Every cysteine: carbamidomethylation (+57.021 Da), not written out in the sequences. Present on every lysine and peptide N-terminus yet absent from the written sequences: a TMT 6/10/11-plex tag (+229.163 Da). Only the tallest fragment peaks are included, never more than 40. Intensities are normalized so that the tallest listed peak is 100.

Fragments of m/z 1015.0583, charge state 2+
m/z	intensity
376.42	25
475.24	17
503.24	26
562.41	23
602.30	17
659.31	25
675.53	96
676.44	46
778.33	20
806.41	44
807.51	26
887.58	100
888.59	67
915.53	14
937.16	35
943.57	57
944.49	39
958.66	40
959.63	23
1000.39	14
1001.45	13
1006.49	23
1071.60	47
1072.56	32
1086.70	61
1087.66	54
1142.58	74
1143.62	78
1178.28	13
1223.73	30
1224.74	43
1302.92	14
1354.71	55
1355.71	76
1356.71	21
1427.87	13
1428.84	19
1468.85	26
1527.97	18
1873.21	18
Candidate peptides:
1. GSEVGFHGAAPDISVK, probability 99%
Mods: only the fixed ones; Monoisotopic mass: 2028.1046 Da; Precursor mass error: -1.3 ppm; Bond coverage: 10 of 15; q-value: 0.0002; Neutral mass: 2028.102 Da
Fragment assignments:
  376.42 y1
  475.24 a3 or y2
  503.24 b3
  562.41 y3
  602.30 b4
  659.31 b5
  675.53 y4
  676.44 y4 isotope
  778.33 a6 or b14++
  806.41 b6
  807.51 b6 isotope
  887.58 y6
  888.59 y6 isotope
  915.53 a7
  943.57 b7
  944.49 b7 isotope
  958.66 y7
  959.63 y7 isotope
  1071.60 b9
  1072.56 b9 isotope
  1086.70 y9
  1142.58 b10
  1223.73 y10
  1354.71 b12
  1427.87 y12

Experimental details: This sample is of Homo sapiens origin. Digested with trypsin. Instrument: Orbitrap Fusion; fragmentation: CID. Low-resolution MS/MS; allow 0.5 m/z on fragment masses.